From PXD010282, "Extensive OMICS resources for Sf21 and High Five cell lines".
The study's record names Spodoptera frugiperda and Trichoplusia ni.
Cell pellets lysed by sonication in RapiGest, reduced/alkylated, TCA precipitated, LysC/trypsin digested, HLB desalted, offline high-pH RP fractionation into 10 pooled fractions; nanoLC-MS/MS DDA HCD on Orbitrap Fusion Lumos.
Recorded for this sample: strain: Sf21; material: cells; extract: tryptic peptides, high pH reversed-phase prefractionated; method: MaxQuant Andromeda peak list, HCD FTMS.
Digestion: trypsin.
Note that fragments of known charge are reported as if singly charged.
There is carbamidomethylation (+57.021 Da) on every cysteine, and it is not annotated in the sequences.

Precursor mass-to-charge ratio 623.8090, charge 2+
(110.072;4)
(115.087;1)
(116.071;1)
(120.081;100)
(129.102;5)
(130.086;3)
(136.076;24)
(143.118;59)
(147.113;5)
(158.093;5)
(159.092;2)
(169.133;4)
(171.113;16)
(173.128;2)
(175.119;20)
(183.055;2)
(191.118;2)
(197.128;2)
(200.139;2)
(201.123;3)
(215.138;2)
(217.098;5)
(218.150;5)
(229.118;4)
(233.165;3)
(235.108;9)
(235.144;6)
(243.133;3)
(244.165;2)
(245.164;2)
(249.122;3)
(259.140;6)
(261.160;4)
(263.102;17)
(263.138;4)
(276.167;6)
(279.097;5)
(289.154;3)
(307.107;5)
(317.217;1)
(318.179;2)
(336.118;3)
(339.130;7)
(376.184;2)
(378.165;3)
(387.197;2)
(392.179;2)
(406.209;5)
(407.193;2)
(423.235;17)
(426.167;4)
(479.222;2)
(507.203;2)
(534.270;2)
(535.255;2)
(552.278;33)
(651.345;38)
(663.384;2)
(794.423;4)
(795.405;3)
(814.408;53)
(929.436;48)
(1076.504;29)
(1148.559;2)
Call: GLFDYVEFTR
Confidence in the match: 99%
Elemental formula: C59H83N13O17; Monoisotopic mass: 1245.6030 Da; Precursor error: +0.4 ppm; Intensity explained: 85%; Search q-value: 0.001; Protein match: Myosin regulatory light chain sqh (LOC118274584, A0A2H1W6X1); Protein positions: 153-162; Organism: Spodoptera frugiperda; Measured neutral mass: 1245.603 Da; Order not fixed by the main ion series: G1-L2
Assignments:
ion	m/z
Imm-F	120.081
a2	143.118
y6	814.408
y7	929.436
y5	651.345
y4	552.278
y8	1076.504
Imm-Y	136.076
y1	175.119
y3	423.235
internal FD	263.102
b2	171.113
internal FD-28	235.108
y2-17	259.140
internal YV-28	235.144
y2	276.167
y1-17	158.093
y3-17	406.209
internal DY	279.097
internal FDY	426.167
internal LF	261.160
internal VE	229.118
internal YV	263.138
internal VE-28	201.123
internal DYV	378.165
internal FT	249.122
internal LF-28	233.165
y4-18	534.270
y4-17	535.255
internal LFD	376.184
b3	318.179
internal YVE	392.179